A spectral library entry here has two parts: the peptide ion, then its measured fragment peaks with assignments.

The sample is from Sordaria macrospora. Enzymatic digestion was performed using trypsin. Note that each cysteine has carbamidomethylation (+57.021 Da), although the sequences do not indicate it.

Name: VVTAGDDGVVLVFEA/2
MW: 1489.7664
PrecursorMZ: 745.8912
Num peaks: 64
120.080 100 imm(F)
155.081 4
171.149 37 a2
185.165 3 internal VL-CO
186.091 3
199.144 27 b2
201.087 82 y2-H2O
213.160 11 internal VL
219.098 16 y2
219.149 15 internal VF-CO
247.144 15 internal VF
249.123 49 internal FE-CO
272.125 6 internal DGV
277.118 92 internal FE
282.181 3 b3-H2O
300.192 5 b3
312.228 5 internal VVL
345.140 4 internal TAGD
348.157 6 y3-H2O
353.220 7 b4-H2O
359.119 5 internal AGDD
366.166 27 y3
369.247 2 internal GVVL
371.193 6 internal DGVV
376.187 7 internal VFE
457.237 3
460.166 6
465.232 2 y4
468.320 3
484.278 3
499.177 6
515.211 8
543.264 3
583.343 2
588.258 2
596.270 2
598.249 15
614.276 6
616.258 12
640.287 3
642.315 3
656.329 7
679.302 3
687.330 4 a8
697.315 26 b8-H2O
715.325 27 b8
727.365 3
755.391 5
768.393 3
769.368 6
778.368 3
786.397 6 a9
796.378 24 b9-H2O
810.392 14
814.393 43 b9
826.419 7
828.411 18
895.452 23 b10-H2O
909.471 15
913.464 50 b10
927.475 20
1008.539 15 b11-H2O
1026.548 22 b11
1125.605 4 b12
Probability: 99%

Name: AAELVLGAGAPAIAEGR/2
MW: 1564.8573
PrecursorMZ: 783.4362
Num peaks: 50
115.085 2 a2
143.082 8 b2
185.164 1 internal LV-CO
201.087 2 internal AE
213.159 3 internal LV
232.140 6 y2
242.147 1 internal LGA
243.133 4 internal EL
272.124 21 b3
284.196 1
314.170 6 internal AEL
324.191 2 internal ELV-H2O
326.170 2
340.186 3
342.203 2 internal ELV
355.233 1
357.213 5 a4
371.194 4 internal IAEG
385.206 23 b4
395.229 1
411.222 1
413.239 4 internal AELV
432.219 4 y4
439.254 6
442.228 1
456.283 7 a5
466.264 1 b5-H2O
484.276 15 b5
498.291 2
510.294 2
513.266 1
541.297 3
552.343 2
597.357 3 b6
609.363 1
612.331 2
626.350 2
654.383 3 b7
696.367 2 y7-NH3
713.393 32 y7
725.417 1 b8
841.451 49 y9
841.619 1
842.437 1
912.487 22 y10
969.508 100 y11
1082.596 69 y12
1083.585 3
1181.663 14 y13
1294.743 1 y14
Probability: 99%

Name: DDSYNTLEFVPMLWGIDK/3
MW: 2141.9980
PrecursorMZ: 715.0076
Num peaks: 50
147.111 3 y1
153.102 7
159.092 1 imm(W)
185.056 5
201.106 8 internal PM-CO
203.066 3 a2
216.098 2 internal NT
219.150 1
229.100 9 internal PM
231.060 2 b2
243.133 2 internal LE
244.108 1 internal WG
244.164 1
249.123 1
262.140 8 y2
272.173 1
300.080 2 b3-H2O
318.091 2 b3
342.183 7 internal PML
410.401 2
432.246 14 y4
435.146 1
472.216 2 internal WGID
480.755 2
528.265 2 internal PMLW
557.291 2
585.285 8 internal PMLWG
618.323 17 y5
670.370 2
678.238 3 b6-H2O
696.247 2 b6
698.364 3 internal PMLWGI
719.307 2
731.411 14 y6
732.403 5
792.305 3 b7-NH3
813.392 3
862.455 10 y7
863.447 3
903.335 2
920.357 7 b8-H2O
921.348 7 b8-NH3
938.387 2 b8
959.498 100 y8
1009.438 2
1068.427 5 b9-NH3
1085.448 2 b9
1205.627 2 y10
1811.349 2
1895.354 1
Probability: 99%